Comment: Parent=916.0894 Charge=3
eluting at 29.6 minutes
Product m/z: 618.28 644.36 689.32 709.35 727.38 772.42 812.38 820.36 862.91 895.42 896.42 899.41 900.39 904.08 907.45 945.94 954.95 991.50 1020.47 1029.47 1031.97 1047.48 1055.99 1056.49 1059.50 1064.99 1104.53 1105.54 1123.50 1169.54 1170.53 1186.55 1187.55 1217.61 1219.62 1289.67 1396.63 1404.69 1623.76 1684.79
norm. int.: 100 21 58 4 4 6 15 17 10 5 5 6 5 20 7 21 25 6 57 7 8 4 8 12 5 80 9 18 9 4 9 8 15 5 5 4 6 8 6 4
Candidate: TGGLGASYSTSSNNVQVTTTMAPSSN[+0.9840]GR, more likely than not; else TGGLGASYSTSSNNVQVTTTMAPSSNGR[+0.9840], less likely
Too few site-determining ions to place the modification firmly.
Source protein: Staphylococcal secretory antigen ssaA2 (ssaA2, Q99RX4)
Protein's organism: Staphylococcus aureus
Observed mass: 2745.246 Da
Assignments, taking the likeliest candidate: y6 (618.28), y7 (689.32), y8 (820.36), b10 (895.42), b10 M+1 (896.42), y20++ (1020.47), y11 (1123.50), b15 (1396.63), b17 (1623.76)

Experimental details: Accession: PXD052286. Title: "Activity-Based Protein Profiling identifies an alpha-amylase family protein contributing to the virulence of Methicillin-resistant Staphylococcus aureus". Sample species: Staphylococcus aureus. Sample details: strain: USA300 JE2; material: cells; medium: tryptic soy agar with 100 mM MgCl2; time: 24 h growth; extract: streptavidin enrichment of probe-labelled proteins. Proteins were proteolysed with trypsin. Spectra were acquired by CID fragmentation; the instrument was LTQ Orbitrap.